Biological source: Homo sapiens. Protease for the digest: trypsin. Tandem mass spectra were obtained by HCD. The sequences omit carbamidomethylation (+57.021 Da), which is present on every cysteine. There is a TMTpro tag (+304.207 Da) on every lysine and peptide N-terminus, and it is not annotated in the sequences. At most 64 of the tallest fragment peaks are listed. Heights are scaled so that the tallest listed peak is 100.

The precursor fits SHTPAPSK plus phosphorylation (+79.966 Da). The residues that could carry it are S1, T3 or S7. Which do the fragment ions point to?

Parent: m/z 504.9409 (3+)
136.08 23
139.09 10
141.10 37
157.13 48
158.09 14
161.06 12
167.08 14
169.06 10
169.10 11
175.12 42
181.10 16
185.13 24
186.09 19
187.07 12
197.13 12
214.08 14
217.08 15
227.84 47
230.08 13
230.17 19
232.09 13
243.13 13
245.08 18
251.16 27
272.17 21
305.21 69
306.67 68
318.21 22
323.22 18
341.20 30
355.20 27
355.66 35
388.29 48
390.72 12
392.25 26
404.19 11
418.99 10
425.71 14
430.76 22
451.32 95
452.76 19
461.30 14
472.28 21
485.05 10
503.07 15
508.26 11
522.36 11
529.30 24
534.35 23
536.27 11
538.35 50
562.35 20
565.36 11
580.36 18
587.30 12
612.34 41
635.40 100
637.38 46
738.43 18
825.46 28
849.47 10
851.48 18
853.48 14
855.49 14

Compatible with b1+ at 392.25 and b2+ at 529.30: T3. Not compatible: S1. Checked against b3++ at 355.66, y2+ at 538.35 and y3+ at 635.40: T3 fits, no fit for S7. SHT(ph)PAPSK, modified at T3.

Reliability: 99%
Fragment assignments:
635.40  y3+
451.32  y1+
305.21  tag ion
306.67  b3-H3PO4++
538.35  y2+
612.34  b3-H3PO4+
355.66  b3++
355.20  b4-H3PO4++
392.25  b1+
529.30  b2+
318.21  y3++
472.28  prec-H3PO4+++
390.72  b5-H3PO4++
404.19  b4++